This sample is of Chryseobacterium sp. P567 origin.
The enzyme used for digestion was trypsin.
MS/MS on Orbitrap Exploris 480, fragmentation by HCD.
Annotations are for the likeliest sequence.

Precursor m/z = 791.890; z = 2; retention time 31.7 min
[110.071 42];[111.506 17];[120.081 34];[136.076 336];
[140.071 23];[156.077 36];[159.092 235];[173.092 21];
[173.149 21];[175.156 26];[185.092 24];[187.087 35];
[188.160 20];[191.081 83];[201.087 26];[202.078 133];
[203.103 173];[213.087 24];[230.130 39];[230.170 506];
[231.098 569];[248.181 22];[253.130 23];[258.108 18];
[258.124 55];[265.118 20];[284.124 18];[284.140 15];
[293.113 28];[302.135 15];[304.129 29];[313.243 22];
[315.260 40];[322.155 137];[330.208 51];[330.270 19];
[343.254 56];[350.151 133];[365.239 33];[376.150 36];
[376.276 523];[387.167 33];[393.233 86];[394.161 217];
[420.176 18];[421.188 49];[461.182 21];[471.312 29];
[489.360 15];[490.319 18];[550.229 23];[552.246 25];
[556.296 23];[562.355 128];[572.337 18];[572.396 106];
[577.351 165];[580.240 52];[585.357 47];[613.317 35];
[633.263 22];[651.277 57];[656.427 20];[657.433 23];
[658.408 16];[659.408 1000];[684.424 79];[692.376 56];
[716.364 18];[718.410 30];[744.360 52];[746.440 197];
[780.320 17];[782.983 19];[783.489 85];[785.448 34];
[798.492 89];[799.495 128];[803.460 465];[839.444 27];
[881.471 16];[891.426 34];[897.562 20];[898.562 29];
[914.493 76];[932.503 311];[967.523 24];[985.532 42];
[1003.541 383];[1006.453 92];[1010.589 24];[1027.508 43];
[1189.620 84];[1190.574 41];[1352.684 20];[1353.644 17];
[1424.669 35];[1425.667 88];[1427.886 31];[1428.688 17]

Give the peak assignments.
136.076  immonium Y
159.092  immonium W
173.092  int AE-CO
185.092  int SP
201.087  int AE
203.103  a2
213.087  b2-H2O
230.130  int WA-CO
230.170  whole tag
231.098  b2
258.108  int AEG
258.124  int WA
265.118  int EY-CO
284.140  int PW
293.113  int EY
322.155  int YW-CO
350.151  int YW
376.150  b3-H2O
376.276  y1
387.167  int WAE
393.233  y5-H2O^2
394.161  b3
421.188  int YWA
550.229  int EYWA
552.246  a4
562.355  y2
580.240  b4
633.263  b5-H2O
651.277  b5
659.408  y3
746.440  y4
780.320  b6
785.448  y5-H2O
803.460  y5
914.493  y6-H2O
932.503  y6
985.532  y7-H2O
1003.541  y7
1189.620  y8
1352.684  y9

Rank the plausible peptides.
TEYWAEGSPWK(tmt) [0.99]

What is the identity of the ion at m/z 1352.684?
m/z 1352.684: y9, the last 9 residues (YWAEGSPWK), charge 1+.